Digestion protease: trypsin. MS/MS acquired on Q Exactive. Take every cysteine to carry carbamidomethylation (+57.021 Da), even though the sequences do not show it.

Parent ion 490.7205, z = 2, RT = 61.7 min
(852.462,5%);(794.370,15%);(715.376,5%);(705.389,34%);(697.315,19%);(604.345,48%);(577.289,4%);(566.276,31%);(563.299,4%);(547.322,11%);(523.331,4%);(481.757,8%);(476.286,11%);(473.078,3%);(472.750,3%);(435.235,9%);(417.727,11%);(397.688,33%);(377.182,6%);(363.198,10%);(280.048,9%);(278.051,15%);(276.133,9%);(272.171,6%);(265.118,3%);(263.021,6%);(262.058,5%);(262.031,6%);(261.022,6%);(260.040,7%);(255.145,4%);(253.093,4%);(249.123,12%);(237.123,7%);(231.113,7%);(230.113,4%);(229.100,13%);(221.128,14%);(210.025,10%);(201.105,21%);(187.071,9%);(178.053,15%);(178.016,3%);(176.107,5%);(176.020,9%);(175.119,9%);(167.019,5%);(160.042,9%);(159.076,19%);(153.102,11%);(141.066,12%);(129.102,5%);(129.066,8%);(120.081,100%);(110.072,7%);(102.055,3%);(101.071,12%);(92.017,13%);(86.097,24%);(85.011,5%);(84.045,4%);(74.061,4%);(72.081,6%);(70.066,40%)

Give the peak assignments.
y1 +R 175.119
y2 +P 272.171
y3 +Y 435.235
y4 +M 566.276
y5 +M 697.315
y6 +P 794.370
y6^2 397.688
b2 +GE 187.071
y2-17 255.145
a2 159.076
P immonium 70.066
E-18 immonium 84.045
E immonium 102.055

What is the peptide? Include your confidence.
  GEPMMYPR	secure, 99%
Likely interfering peptide: GAFTGAITSR (2+), giving b2 129.066, b3 276.133, y3 363.198, b4 377.182, y4 476.286, y5 547.322, y6 604.345, y7 705.389, y8 852.462